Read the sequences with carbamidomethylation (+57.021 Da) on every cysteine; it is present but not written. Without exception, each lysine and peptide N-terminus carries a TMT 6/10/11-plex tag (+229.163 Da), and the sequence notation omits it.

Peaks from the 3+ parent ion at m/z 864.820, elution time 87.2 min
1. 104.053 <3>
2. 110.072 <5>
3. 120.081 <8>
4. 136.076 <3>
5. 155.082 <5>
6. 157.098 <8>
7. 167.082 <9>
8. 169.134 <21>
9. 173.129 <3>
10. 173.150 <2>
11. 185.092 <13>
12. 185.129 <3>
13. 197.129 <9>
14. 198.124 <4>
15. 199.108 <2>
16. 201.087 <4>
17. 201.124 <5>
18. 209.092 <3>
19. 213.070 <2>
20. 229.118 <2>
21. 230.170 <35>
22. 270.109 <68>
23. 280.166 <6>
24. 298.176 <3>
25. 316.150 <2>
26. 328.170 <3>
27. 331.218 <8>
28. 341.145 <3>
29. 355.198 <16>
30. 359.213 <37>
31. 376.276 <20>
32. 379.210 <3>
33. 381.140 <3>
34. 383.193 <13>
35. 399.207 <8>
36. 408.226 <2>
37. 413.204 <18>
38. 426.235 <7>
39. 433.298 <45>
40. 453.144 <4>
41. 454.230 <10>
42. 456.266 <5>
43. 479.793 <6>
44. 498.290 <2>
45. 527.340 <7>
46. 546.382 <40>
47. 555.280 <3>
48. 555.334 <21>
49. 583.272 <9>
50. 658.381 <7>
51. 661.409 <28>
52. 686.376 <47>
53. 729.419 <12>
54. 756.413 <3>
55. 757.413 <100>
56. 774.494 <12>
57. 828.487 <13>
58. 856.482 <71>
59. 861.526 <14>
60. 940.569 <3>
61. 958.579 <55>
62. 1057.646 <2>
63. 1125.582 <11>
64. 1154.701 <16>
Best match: EPVMAVPGDLAEPVPSLDLGK
Chance of being right: 99%
Modified residues: only the fixed ones
Molecular formula: C111[13C]8H196N24[15N]2O35S
Calculated monoisotopic mass: 2591.4286 Da
Intensity explained: 92%
Bonds covered: 16 of 20
Protein match: Myozenin-3 (Myoz3, Q8R4E4)
Location: 8-28
Species: Mus musculus
Observed mass: 2591.438 Da
Stretches of unproven order: P7-D9, L10-E12
Fragment assignments: 376.276 [y1], 433.298 [y2], 546.382 [y3], 661.409 [y4], 774.494 [y5], 861.526 [y6], 958.579 [y7], 479.793 [y7++], 1057.646 [y8], 1154.701 [y9], 359.213 [b1], 456.266 [b2], 555.334 [b3], 686.376 [b4], 757.413 [b5], 856.482 [b6], 1125.582 [b9], 940.569 [y7-H2O], 331.218 [a1], 527.340 [a3], 658.381 [a4], 729.419 [a5], 828.487 [a6], 155.082 [PG internal], 157.098 [PS-CO internal], 167.082 [PS-H2O internal], 169.134 [PV-CO internal], 173.129 [SL-CO internal], 185.092 [PS internal], 185.129 [LA internal], 197.129 [PV internal], 201.087 [AE internal], 201.124 [SL internal], 229.118 [DL internal], 270.109 [PGD internal], 280.166 [PSL-H2O internal], 298.176 [PSL internal], 316.150 [SLD internal], 328.170 [PVM internal], 383.193 [PGDL internal], 399.207 [PVMA internal], 413.204 [PSLD internal], 454.230 [PGDLA internal], 583.272 [PGDLAE internal], 104.053 [imm. M], 230.170 [tag ion]

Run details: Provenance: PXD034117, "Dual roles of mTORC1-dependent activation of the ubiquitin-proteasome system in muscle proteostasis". The analysed material came from Mus musculus. Sample details: material: skeletal muscle. Digestion was done with trypsin. Source instrument: Q Exactive HF.